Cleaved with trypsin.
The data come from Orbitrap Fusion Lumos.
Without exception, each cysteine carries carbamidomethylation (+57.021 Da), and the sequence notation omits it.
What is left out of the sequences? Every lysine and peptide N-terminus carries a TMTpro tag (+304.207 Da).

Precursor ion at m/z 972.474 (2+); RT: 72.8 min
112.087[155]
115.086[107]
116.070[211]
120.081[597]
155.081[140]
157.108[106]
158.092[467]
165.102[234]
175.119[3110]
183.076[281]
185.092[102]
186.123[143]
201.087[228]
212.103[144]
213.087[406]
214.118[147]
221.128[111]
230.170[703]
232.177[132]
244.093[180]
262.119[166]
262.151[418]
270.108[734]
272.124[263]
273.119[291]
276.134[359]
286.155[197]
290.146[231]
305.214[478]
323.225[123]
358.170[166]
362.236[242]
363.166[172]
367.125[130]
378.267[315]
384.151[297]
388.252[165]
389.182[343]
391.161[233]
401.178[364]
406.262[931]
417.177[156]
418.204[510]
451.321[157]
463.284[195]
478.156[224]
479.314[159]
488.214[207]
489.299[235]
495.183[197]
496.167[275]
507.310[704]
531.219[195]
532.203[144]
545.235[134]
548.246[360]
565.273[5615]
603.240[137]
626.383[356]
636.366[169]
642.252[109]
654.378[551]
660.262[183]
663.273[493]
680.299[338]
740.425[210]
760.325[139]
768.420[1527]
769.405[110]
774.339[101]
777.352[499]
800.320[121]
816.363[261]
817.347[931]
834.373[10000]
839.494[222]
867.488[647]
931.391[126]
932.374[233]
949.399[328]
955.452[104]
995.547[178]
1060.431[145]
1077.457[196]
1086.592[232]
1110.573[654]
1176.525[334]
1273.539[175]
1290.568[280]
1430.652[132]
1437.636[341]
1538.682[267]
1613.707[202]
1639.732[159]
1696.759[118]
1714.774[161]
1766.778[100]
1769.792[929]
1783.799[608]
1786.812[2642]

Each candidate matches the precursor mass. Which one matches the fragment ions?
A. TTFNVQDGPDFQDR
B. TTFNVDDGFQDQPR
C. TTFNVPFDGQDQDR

Choice A, TTFNVQDGPDFQDR. Matches among the b and y ions: 20 for A, 11 for B and 14 for C.

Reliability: 99%
Fragment annotation:
112.09 → R-NH3 immonium
120.08 → F immonium
155.08 → int GP
157.11 → y1-H2O
158.09 → y1-NH3
175.12 → y1
185.09 → int PD-CO
186.12 → int NV-CO
213.09 → int PD
214.12 → int NV
244.09 → int QD
262.12 → int FN
270.11 → int DGP
273.12 → y2-NH3
276.13 → int FQ
290.15 → y2
305.21 → whole tag
363.17 → int TFN
378.27 → a1
391.16 → int DFQ
401.18 → y3-NH3
406.26 → b1
417.18 → int GPDF
418.20 → y3
479.31 → a2
488.21 → int PDFQ
489.30 → b2-H2O
507.31 → b2
548.25 → y4-NH3
565.27 → y4
603.24 → int PDFQD
626.38 → a3
636.37 → b3-H2O
654.38 → b3
663.27 → y5-NH3
680.30 → y5
740.43 → a4
760.33 → y6-NH3
768.42 → b4
777.35 → y6
816.36 → y7-H2O
817.35 → y7-NH3
834.37 → y7
839.49 → a5
867.49 → b5
931.39 → y8-H2O
932.37 → y8-NH3
949.40 → y8
995.55 → b6
1060.43 → y9-NH3
1077.46 → y9
1110.57 → b7
1176.53 → y10
1273.54 → y11-NH3
1290.57 → y11
1437.64 → y12
1538.68 → y13